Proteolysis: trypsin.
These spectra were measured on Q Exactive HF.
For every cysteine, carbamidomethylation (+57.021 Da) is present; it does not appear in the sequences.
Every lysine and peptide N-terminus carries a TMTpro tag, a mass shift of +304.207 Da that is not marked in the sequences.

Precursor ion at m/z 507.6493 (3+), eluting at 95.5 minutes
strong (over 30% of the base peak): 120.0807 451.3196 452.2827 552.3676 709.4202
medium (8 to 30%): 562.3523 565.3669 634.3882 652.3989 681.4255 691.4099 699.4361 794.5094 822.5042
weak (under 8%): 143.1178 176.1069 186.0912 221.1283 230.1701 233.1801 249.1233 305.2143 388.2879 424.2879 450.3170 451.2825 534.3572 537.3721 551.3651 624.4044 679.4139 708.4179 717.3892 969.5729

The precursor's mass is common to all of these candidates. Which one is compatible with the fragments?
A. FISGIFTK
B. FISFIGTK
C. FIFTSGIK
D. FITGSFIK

Answer: A
The counts of b and y ions that match are 9 for A, 6 for B, 3 for C and 3 for D.

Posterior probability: 0.99
What each peak is: 120.0807: imm(F), 221.1283: int. FT-CO, 249.1233: int. FT, 305.2143: intact tag, 424.2879: a1, 451.3196: y1, 452.2827: b1, 534.3572: y2-H2O, 537.3721: a2, 552.3676: y2, 565.3669: b2, 624.4044: a3, 634.3882: b3-H2O, 652.3989: b3, 681.4255: y3-H2O, 691.4099: b4-H2O, 699.4361: y3, 709.4202: b4, 794.5094: y4-H2O, 822.5042: b5, 969.5729: b6